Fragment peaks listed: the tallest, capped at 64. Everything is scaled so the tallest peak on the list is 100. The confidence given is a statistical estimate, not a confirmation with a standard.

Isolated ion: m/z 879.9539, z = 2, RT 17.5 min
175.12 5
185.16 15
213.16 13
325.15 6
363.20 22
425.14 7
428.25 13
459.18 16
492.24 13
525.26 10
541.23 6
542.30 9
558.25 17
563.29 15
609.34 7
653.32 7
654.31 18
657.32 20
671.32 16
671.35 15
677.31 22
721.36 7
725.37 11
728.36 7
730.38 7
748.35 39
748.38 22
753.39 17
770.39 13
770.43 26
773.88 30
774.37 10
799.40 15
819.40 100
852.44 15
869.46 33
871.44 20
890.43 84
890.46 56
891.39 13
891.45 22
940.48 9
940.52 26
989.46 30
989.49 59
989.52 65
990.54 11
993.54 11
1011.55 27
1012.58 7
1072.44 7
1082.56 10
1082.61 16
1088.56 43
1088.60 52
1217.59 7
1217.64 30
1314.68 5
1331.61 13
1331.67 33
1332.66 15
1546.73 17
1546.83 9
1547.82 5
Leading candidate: LVSQNEVVAAANAESTR 99%
Theoretical neutral mass: 1757.8908 Da
Mass error: +1.4 ppm
Share of listed intensity explained: 58%
Bonds covered: 13 of 16
Measured neutral mass: 1757.893 Da
Stretches of unproven order: L1-V2, S3-Q4, S15-T16
Peak annotations: 175.12 (y1); 363.20 (y3); 492.24 (y4); 563.29 (y5); 677.31 (y6); 748.35 (y7); 819.40 (y8); 890.43 (y9); 989.49 (y10); 1088.56 (y11); 1331.67 (y13); 1546.73 (y15); 773.88 (y15++); 213.16 (b2); 428.25 (b4); 542.30 (b5); 671.35 (b6); 869.46 (b8); 940.52 (b9); 1011.55 (b10); 657.32 (y13-H2O++); 721.36 (y14-H2O++); 525.26 (b5-NH3); 653.32 (b6-H2O); 654.31 (b6-NH3); 753.39 (b7-NH3); 852.44 (b8-NH3); 993.54 (b10-H2O); 185.16 (a2); 871.44 (parent-NH3++); 459.18 (int(SQNE))

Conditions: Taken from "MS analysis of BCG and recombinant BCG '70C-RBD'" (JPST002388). The study checks expression of a recombinant fusion protein (MPB70 C-terminal region with the SARS-CoV-2 spike receptor-binding domain) in Mycobacterium bovis BCG. Culture filtrate and cell lysate of parental BCG and recombinant BCG 70C-RBD were separated by SDS-PAGE, and bands near 40 and 60 kDa were analysed by LC-MS/MS. Enzymatic digestion was performed using trypsin. The mass spectrometer used for acquisition was TripleTOF 5600.